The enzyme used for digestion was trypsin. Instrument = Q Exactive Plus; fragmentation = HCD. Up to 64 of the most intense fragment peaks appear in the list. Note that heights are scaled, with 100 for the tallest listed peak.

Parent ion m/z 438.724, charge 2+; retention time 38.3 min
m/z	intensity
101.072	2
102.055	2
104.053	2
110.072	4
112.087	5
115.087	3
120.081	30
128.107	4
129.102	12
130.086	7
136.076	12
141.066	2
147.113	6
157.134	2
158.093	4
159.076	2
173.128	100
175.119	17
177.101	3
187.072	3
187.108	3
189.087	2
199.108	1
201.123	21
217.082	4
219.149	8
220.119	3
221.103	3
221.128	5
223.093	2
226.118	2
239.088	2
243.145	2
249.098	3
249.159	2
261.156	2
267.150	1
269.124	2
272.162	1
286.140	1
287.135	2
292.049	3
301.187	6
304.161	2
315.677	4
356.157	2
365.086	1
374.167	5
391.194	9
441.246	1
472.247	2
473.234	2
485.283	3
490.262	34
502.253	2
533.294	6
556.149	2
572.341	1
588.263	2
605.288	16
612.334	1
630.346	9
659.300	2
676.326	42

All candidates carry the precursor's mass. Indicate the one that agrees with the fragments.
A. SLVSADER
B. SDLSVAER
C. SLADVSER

C
Matched ions (b and y): 4 for A, 3 for B and 8 for C.

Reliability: very strong, 99%
Ions assigned:
  173.128 a2
  676.326 y6
  490.262 y4
  201.123 b2
  175.119 y1
  605.288 y5
  391.194 y3
  374.167 y3-17
  112.087 Imm-R-17
  217.082 int SE
  158.093 y1-17
  187.108 int VS
  187.072 int AD
  159.076 int AD-28
  287.135 y2-17
  472.247 y4-18
  304.161 y2
  588.263 y5-17
  189.087 int SE-28
  473.234 y4-17
  659.300 y6-17
  102.055 Imm-E
  272.162 b3
  286.140 int ADV